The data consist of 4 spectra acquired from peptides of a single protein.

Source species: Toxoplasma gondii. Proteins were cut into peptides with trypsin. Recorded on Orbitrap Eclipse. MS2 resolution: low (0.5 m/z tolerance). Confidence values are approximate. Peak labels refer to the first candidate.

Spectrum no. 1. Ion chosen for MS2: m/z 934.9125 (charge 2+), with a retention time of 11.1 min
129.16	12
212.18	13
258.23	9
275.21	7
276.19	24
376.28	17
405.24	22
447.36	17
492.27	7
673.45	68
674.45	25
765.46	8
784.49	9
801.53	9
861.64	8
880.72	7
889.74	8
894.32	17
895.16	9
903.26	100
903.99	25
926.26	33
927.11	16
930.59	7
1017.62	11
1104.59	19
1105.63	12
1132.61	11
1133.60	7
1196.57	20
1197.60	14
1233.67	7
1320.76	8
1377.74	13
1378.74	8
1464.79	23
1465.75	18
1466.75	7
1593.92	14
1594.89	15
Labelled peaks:
673.45	y6
926.26	precursor-H2O++
674.45	y6 M+1
276.19	b2
1464.79	y14
405.24	b3
1196.57	b11
1104.59	y10
1465.75	y14 M+1
447.36	y4
376.28	y3
1594.89	b15
1197.60	b11 M+1
1593.92	y15
1377.74	y13
129.16	y1-H2O
1105.63	y10 M+1
1017.62	y9
784.49	y7-NH3
258.23	b2-H2O or y2-NH3
801.53	y7
1320.76	y12
861.64	y16++
1378.74	y13 M+1
765.46	b7
930.59	y8
275.21	y2
492.27	b4
1233.67	y11
Peptide matches:
  M(ox)KESGSESSEQPEATQK, confident

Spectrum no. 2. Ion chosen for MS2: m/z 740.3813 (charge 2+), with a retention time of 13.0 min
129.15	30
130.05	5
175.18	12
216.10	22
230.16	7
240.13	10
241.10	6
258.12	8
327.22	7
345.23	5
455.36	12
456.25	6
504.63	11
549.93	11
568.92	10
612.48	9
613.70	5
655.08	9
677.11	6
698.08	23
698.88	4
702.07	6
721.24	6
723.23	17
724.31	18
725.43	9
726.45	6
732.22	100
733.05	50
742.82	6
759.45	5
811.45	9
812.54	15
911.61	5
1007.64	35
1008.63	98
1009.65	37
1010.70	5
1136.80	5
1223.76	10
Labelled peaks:
732.22	precursor-NH3++
1007.64	y9
724.31	y6
175.18	y1
455.36	b4-H2O
504.63	y9++
240.13	b2-H2O
725.43	y6 M+1
811.45	y7
258.12	b2
327.22	b3-H2O
230.16	a2
345.23	b3
Peptide matches:
  QESKPVSPVHTDR, confident

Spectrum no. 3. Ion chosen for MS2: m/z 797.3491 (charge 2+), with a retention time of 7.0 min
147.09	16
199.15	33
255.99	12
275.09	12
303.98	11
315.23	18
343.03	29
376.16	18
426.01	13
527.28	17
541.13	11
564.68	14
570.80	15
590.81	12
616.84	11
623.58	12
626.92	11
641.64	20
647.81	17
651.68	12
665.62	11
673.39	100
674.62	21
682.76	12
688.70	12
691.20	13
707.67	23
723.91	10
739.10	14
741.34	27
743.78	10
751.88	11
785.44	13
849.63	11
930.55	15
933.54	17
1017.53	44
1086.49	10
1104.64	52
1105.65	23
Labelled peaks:
673.39	y6
1104.64	y10
1017.53	y9
199.15	b2-H2O
343.03	b4-H2O
1105.65	y10 M+1
376.16	y3
147.09	y1
930.55	y8
275.09	y2
255.99	b3-H2O
1086.49	y10-H2O
Peptide matches:
  ESGSESSEQPEATQK, confident

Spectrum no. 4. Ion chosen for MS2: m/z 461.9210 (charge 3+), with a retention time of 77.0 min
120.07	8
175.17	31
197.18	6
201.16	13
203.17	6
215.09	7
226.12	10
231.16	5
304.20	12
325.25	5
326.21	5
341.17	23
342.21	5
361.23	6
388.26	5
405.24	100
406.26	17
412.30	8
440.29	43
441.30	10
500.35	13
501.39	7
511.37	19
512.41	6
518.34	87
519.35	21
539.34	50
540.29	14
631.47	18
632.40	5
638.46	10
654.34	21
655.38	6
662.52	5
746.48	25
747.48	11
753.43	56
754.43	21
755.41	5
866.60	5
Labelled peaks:
405.24	y3
518.34	y4
753.43	b7
539.34	b5
440.29	b4
175.17	y1
746.48	y6
519.35	y4 M+1
754.43	b7 M+1
511.37	a5
631.47	y5
406.26	y3 M+1
540.29	b5 M+1
500.35	y4-H2O
304.20	y2
747.48	y6 M+1
638.46	b6
441.30	b4 M+1
412.30	a4
203.17	y3++
197.18	b2
388.26	y3-NH3
866.60	b8
325.25	b3
632.40	y5 M+1
Peptide matches:
  VPQDVVDILTER, confident

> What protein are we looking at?
Alpha-galactosidase (TGME49_254880, S8FD94).

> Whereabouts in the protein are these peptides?
QESKPVSPVHTDR (90-102), VPQDVVDILTER (373-384), MKESGSESSEQPEATQK (675-691), ESGSESSEQPEATQK (677-691).

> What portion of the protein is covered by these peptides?
42 of 747 residues covered (6%).